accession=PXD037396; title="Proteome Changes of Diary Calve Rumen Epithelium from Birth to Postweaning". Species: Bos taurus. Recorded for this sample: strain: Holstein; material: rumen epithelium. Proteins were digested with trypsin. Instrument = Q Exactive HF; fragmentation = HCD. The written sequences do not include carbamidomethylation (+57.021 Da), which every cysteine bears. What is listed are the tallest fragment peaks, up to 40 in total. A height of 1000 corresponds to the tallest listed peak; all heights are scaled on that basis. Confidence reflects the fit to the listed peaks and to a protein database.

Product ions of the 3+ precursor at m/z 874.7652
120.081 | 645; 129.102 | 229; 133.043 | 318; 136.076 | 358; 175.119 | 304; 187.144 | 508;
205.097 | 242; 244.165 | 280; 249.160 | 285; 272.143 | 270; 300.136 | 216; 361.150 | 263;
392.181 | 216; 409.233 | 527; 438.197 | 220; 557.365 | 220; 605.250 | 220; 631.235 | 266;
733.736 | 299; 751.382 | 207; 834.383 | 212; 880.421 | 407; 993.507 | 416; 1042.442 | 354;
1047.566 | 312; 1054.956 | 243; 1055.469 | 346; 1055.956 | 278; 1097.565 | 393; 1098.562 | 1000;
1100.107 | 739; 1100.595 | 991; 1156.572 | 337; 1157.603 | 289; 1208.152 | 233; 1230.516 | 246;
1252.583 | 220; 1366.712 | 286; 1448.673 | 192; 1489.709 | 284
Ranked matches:
  TIPDGPAPTYQDPLYLEDQVPHR	high
Molecular formula: C118H176N30O38 | Calculated monoisotopic mass: 2621.2762 Da | Matched intensity: 26% | Cleavages seen: 7 of 22 | Protein's organism: Bos taurus | Residues whose order the peaks leave open: T1-D12, P13-L14, D18-V20, P21-H22
Ion assignments: y1 (175.119) | y3 (409.233) | y6 (751.382) | y7 (880.421) | y8 (993.507) | y9 (1156.572) | y11 (1366.712) | a2 (187.144) | internal PDGPA (438.197) | imm Y (136.076)